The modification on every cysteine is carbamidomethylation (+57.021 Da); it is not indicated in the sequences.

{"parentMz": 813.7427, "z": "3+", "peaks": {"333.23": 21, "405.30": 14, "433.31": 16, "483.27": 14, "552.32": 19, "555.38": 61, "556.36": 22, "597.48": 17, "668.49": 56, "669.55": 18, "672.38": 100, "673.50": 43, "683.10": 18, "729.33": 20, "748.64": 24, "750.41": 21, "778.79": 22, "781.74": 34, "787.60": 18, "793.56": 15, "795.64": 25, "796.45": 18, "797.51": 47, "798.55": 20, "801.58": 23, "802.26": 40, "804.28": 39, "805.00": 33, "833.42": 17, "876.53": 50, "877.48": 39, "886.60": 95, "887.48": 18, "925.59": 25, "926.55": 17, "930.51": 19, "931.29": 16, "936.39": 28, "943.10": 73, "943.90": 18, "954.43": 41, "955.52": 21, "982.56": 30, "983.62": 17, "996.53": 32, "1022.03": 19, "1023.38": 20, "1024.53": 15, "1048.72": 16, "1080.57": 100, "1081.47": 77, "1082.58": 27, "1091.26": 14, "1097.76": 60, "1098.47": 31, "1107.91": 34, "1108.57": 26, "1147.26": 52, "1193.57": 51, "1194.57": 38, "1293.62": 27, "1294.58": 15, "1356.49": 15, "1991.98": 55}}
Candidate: LFGGSLEEYCEATGQEIPLVVK
ID confidence: good
Also possible: none found
Error: +1.0 ppm | Share of listed intensity explained: 35% | Backbone bonds with an ion: 10 of 21 | Species: Magallana gigas | Measured neutral mass: 2438.206 Da | Stretches of unproven order: L1-E8, C10-A12, P18-V20
What each peak is: y5 at 555.38, y6 at 668.49, y7 at 797.51, y8 at 925.59, y9 at 982.56, y14^2 at 804.28, b8 at 833.42, b9 at 996.53, b12 at 1356.49, b13^2 at 729.33, b16^2 at 886.60, b17^2 at 943.10, b20^2 at 1097.76, b21^2 at 1147.26, y5+i at 556.36, y6+i at 669.55, y7+i at 798.55, y8+i at 926.55, y9+i at 983.62

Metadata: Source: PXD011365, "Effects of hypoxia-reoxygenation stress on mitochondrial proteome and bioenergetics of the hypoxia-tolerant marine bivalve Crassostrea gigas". This one is from Magallana gigas. Sample details: material: gill mitochondria; extract: phosphoprotein-enriched mitochondrial proteins. The digestion used trypsin. MS2 resolution: low (0.5 m/z tolerance).